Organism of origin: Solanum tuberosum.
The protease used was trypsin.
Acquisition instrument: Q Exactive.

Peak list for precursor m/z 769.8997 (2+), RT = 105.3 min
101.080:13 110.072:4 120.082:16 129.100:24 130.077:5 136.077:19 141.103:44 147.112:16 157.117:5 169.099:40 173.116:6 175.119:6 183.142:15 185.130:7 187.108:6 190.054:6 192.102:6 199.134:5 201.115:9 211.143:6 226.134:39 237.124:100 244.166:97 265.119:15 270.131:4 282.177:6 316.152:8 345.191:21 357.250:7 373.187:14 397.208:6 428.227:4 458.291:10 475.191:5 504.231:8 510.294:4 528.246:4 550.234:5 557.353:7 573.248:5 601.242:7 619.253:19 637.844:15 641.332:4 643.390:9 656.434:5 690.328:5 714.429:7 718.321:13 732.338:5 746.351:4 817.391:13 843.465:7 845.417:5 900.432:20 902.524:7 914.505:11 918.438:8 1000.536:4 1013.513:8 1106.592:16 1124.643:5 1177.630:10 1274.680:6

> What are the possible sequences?
TYPAGFMDVVTIPK
Posterior probability: 99%

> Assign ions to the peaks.
- Imm-F, 120.08
- Imm-Y, 136.08
- y1, 147.11
- a2, 237.12
- y2, 244.17
- b2, 265.12
- y3, 357.25
- internal-PAGF, 373.19
- internal-PAGFM, 504.23
- internal-PAGFMD, 619.25
- y12++, 637.84
- y6, 656.43
- y10, 1106.59
- y11, 1177.63
- y12, 1274.68

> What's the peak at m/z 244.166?
The ion observed at m/z 244.166 is y2. It represents the last 2 residues (PK), charge 1+.

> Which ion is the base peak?
The identity of the m/z 237.124 peak is a2: the first 2 residues (TY), charge 1+, minus CO.

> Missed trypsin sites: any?
No missed cleavages.

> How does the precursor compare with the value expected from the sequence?
The m/z calculates to 769.8998, so the error is -0.1 ppm.